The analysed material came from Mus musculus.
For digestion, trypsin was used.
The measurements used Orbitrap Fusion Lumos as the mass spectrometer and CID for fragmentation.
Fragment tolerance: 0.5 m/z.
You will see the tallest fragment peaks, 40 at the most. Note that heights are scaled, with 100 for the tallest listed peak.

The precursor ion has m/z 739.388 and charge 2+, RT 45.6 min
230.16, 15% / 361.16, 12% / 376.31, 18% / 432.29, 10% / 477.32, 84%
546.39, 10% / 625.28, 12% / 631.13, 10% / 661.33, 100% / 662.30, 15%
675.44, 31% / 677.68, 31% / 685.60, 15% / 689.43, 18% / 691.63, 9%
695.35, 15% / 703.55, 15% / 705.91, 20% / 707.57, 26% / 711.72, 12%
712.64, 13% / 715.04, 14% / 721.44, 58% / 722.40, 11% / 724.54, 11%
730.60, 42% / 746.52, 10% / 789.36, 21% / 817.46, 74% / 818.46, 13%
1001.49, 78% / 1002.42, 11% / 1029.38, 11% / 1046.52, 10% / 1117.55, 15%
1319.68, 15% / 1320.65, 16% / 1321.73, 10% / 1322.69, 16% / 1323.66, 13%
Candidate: (+229.16)-MANDAGPDTK(+229.16)
Confidence: firm
Molecular formula: C56[13C]8H106N14[15N]2O21S
Calculated mass: 1476.7648 Da
Backbone bonds with an ion: 8 of 9
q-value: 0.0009
Residues whose order the peaks leave open: P7-D8
Peak annotations:
b1 361.16
y1 376.31
b2 432.29
y2 477.32
b3 546.39
b4 661.33
b4 iso1 662.30
y4 689.43
prec-H2O 2+ 730.60
y5 746.52
b6 789.36
y6 817.46
y6 iso1 818.46
b8 1001.49
b8 iso1 1002.42
y8 1046.52
y9 1117.55